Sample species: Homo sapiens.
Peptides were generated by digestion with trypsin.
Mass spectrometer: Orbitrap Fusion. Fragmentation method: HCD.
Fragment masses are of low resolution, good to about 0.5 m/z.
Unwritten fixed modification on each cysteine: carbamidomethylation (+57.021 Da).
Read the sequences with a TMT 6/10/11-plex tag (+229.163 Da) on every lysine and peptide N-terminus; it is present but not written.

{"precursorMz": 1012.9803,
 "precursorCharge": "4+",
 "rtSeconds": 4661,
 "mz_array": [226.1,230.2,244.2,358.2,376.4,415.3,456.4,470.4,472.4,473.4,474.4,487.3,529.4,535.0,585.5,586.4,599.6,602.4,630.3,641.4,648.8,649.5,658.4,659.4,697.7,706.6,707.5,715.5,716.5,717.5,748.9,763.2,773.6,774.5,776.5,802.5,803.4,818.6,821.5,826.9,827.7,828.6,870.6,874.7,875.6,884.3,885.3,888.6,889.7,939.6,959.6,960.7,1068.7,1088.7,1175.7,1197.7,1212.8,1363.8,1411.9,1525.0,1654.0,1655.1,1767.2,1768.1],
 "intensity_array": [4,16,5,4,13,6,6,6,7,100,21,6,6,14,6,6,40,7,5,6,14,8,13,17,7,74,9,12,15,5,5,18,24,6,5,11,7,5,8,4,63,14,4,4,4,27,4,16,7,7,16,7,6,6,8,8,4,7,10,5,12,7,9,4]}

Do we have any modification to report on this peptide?
No, none to report.

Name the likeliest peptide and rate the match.
QEVESHEEVDLELPSTENEYVSTSEADGGGEPK
Estimated probability: 99%

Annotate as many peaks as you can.
473.4	y2
706.6	b10(2+)
827.7	b12(2+)
599.6	b8(2+)
884.3	b13(2+)
773.6	y6
474.4	y2 M+1
763.2	b11(2+)
659.4	y4
888.6	y7
959.6	y8
716.5	y5
535.0	b7(2+)
648.8	b9(2+)
376.4	y1
1654.0	b12
715.5	b4
802.5	b5
1411.9	b10
1767.2	b13
1175.7	y10
1197.7	b8
939.6	b6
1655.1	b12 M+1
889.7	y7 M+1
602.4	y3
1363.8	y12
960.7	y8 M+1
803.4	b5 M+1
456.4	y2-NH3
586.4	b3
1088.7	y9
487.3	b2
1068.7	b7
585.5	y3-NH3
717.5	y5 M+1
1525.0	b11
870.6	y7-H2O
1768.1	b13 M+1
1212.8	b19(2+)

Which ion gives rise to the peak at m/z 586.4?
m/z 586.4 is due to b3, that is, the first 3 residues (QEV), charge 1+.

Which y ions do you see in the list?
y1, y2, y3, y4, y5, y6, y7, y8, y9, y10 and y12.

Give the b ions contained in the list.
b2, b3, b4, b5, b6, b7, b8, b9, b10, b11, b12, b13 and b19.

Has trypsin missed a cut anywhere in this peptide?
No missed sites.